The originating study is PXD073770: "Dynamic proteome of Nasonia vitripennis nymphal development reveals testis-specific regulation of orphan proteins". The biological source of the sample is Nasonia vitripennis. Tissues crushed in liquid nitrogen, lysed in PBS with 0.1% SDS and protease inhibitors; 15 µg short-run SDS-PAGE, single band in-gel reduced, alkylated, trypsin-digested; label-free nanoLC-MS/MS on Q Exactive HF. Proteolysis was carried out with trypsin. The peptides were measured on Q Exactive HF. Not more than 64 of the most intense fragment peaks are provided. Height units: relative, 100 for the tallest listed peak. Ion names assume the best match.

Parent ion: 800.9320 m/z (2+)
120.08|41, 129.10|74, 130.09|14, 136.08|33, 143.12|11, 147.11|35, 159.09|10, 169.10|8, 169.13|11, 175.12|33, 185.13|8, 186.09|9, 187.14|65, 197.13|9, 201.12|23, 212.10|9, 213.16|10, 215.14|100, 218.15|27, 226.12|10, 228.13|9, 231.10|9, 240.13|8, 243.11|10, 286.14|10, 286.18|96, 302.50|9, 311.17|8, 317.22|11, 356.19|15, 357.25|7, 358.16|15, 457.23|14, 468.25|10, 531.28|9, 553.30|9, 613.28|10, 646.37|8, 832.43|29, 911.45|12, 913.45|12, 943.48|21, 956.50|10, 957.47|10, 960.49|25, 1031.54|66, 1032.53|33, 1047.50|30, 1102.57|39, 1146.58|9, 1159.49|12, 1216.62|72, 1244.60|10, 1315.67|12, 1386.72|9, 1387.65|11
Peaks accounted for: 147.11 y1+ +K, 218.15 y2+ +A, 317.22 y3+ +V, 646.37 y6+ +TDL, 832.43 y8+ +DA, 960.49 y9+ +Q, 1031.54 y10+ +A, 1102.57 y11+ +A, 1216.62 y12+ +N, 1315.67 y13+ +V, 1386.72 y14+ +A, 215.14 b2+ +TL, 286.18 b3+ +A, 129.10 y1-H2O+, 130.09 y1-NH3+, 201.12 y2-NH3+, 943.48 y9-NH3+, 197.13 b2-H2O+, 553.30 b6-NH3+, 187.14 a2+, 185.13 int(LA), 186.09 int(NA), 213.16 int(LV), 356.19 int(AVNA)
Leading candidate: TLAVNAAQDATDLVAK - secure
PTMs: none; Precursor mass error: +1.7 ppm; Bonds covered: 11 of 15; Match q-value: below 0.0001; Observed mass: 1599.849 Da; Residues whose order the peaks leave open: T1-L2, D9-A10, T11-L13